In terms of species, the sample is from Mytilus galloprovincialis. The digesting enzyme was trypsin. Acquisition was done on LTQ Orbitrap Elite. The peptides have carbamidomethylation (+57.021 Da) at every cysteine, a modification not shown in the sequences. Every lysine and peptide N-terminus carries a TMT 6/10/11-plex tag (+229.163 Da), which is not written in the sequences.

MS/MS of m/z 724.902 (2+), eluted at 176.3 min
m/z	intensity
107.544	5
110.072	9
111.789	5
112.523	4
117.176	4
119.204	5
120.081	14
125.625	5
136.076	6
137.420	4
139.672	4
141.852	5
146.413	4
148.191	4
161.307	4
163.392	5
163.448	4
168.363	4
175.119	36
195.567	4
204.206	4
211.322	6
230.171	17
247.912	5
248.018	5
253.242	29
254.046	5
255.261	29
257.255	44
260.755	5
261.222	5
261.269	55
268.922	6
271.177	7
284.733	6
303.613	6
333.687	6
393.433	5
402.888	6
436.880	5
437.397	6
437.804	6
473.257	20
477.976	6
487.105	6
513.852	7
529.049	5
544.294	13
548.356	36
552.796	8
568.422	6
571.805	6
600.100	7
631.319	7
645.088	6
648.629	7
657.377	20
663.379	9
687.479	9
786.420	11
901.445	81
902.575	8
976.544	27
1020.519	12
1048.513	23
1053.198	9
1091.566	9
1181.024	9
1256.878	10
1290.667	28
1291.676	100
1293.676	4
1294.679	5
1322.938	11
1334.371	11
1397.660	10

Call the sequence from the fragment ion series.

The precursor ion (m/z 724.902, charge 2+) has a neutral mass of 1447.789 Da.

y-ion ladder, read starting at the C-terminus, from H2O plus a proton (19.018):
y1 175.119: +156.101 = R
y(n) 548.356: +373.237 = a gap of unknown composition
y(n) 663.379: +115.023 = D
y(n) 976.544: +313.165 = a gap of unknown composition
y(n) 1091.566: +115.022 = D
Beyond the last y ion, up to the whole peptide (MH+): 357.23 = a gap (could be Q, or A + G, after taking off the terminal +229.16, in either order)

b ions, from the N-terminus, starting at a proton (1.007):
b(n) 473.257: +472.250 = a gap (could be D + Q, or E + N, or G + W, after taking off the terminal +229.16, in either order)
b(n) 544.294: +71.037 = A
b(n) 657.377: +113.083 = L/I
b(n) 786.420: +129.043 = E
b(n) 901.445: +115.025 = D
b(n) 1048.513: +147.068 = F
Subtracting water and the last b ion from MH+: 382.27 = a gap of unknown composition

Joining the ladders at b 1048.513 and y 175.119: 226.17 = perhaps L/I + L/I

Together the steps give {357.23}DALEDF{226.17}R, with each open stretch written as its mass. L is written for L/I.

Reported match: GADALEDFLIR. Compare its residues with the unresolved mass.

The gap of 357.23 is [+229.1629]-GA, calculated 357.222.
The gap of 226.17 is LI, calculated 226.168.
Total: 1447.787 Da calculated, 1447.789 Da from the precursor.

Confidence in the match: near certain
Marked peaks: Imm-F (120.081), y1 (175.119), whole tag (230.171), y2-NH3 (271.177), b3 (473.257), b4 (544.294), y4 (548.356), b5 (657.377), y5 (663.379), b6 (786.420), b7 (901.445), y8 (976.544), a8 (1020.519), b8 (1048.513), y9 (1091.566)